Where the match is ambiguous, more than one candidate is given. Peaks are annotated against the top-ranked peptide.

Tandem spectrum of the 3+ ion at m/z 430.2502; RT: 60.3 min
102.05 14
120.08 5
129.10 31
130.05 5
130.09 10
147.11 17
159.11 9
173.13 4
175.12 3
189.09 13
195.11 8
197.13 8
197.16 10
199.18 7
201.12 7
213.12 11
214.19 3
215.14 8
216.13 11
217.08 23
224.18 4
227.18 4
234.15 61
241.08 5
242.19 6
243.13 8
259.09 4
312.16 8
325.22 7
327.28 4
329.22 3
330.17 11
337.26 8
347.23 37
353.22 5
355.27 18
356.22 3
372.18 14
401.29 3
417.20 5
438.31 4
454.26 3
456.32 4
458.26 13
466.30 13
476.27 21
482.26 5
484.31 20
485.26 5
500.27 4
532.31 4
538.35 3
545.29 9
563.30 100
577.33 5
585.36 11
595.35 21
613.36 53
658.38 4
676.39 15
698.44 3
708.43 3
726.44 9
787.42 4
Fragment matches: 147.11: y1 +K | 234.15: y2 +S | 347.23: y3 +L | 476.27: y4 +E | 563.30: y5 +S | 676.39: y6 +L | 242.19: b2 +KL | 355.27: b3 +I | 484.31: b4 +E | 613.36: b5 +E | 726.44: b6 +L | 129.10: y1-H2O | 130.09: y1-NH3 | 216.13: y2-H2O | 329.22: y3-H2O | 458.26: y4-H2O | 545.29: y5-H2O | 658.38: y6-H2O | 787.42: y7-H2O | 224.18: b2-H2O | 337.26: b3-H2O | 466.30: b4-H2O | 595.35: b5-H2O | 708.43: b6-H2O | 214.19: a2 | 327.28: a3 | 456.32: a4 | 585.36: a5 | 698.44: a6 | 173.13: int. LS-CO | 189.09: int. SE-CO | 199.18: int. LI-CO | 201.12: int. LS | 215.14: int. IE-CO | 217.08: int. SE | 227.18: int. LI | 241.08: int. EE-H2O | 243.13: int. IE | 259.09: int. EE | 312.16: int. ELS-H2O | 330.17: int. ELS | 356.22: int. LIE | 372.18: int. IEE | 417.20: int. SELS | 485.26: int. LIEE | 102.05: Imm-E
ID: KLIEELSELSK (confident)
PTMs: none | Precursor error: +0.1 ppm | Share of listed intensity explained: 87% | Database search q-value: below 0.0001 | Measured neutral mass: 1287.729 Da | Residues whose order the peaks leave open: K1-L2

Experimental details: Taxon: Lathyrus oleraceus. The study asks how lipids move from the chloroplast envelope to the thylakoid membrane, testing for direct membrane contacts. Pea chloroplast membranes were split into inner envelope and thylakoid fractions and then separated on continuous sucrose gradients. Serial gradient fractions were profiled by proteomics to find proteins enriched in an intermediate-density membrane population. Sample conditions: material: chloroplast membrane fraction; extract: sucrose gradient membrane fraction, in-gel tryptic digest. The enzyme used for digestion was trypsin. Measurements were performed with Orbitrap Eclipse as the instrument.